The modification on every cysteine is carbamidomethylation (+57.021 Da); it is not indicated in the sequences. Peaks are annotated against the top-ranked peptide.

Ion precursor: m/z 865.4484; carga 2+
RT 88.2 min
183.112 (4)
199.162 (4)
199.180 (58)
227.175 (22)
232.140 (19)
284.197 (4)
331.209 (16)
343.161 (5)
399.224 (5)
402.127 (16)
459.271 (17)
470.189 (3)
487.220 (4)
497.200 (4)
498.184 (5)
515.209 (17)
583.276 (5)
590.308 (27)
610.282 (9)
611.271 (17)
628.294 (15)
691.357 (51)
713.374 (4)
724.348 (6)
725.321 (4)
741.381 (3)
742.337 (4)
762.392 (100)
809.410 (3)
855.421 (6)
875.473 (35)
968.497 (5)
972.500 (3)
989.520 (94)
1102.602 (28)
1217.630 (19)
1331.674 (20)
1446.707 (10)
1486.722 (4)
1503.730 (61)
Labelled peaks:
232.140: y2+ +GR
331.209: y3+ +V
459.271: y4+ +Q
590.308: y5+ +M
691.357: y6+ +T
762.392: y7+ +A
875.473: y8+ +I
989.520: y9+ +N
1102.602: y10+ +I
1217.630: y11+ +D
1331.674: y12+ +N
1446.707: y13+ +D
1503.730: y14+ +G
227.175: b2+ +IL
284.197: b3+ +G
399.224: b4+ +D
628.294: b6+ +ND
741.381: b7+ +I
855.421: b8+ +N
968.497: b9+ +I
972.500: y9-NH3+
610.282: b6-H2O+
611.271: b6-NH3+
724.348: b7-NH3+
199.180: a2+
343.161: int NDI
402.127: int GDND
Candidates, best first:
1) ILGDNDINIATMQVGR (almost certain)
PTMs: none
Molecular formula: C72H124N22O25S
Monoisotopic mass: 1728.8829 Da
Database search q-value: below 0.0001
Source protein: D-3-phosphoglycerate dehydrogenase (serA, P35136)
Protein positions: 470-485
Neutral mass: 1728.882 Da

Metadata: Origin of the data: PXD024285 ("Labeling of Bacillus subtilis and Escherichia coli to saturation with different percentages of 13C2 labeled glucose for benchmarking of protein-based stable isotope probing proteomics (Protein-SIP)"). The study's record names Escherichia coli and Bacillus subtilis subsp. subtilis 6051-HGW. Conditions of this sample: strain: ATCC 6051; material: cells; medium: Bacillus minimal medium with glucose; treatment: glucose-2-13C labeling; dose: 0% 13C2 glucose (natural abundance). The peptides result from digestion with trypsin. Spectra were recorded on Q Exactive Plus using HCD fragmentation.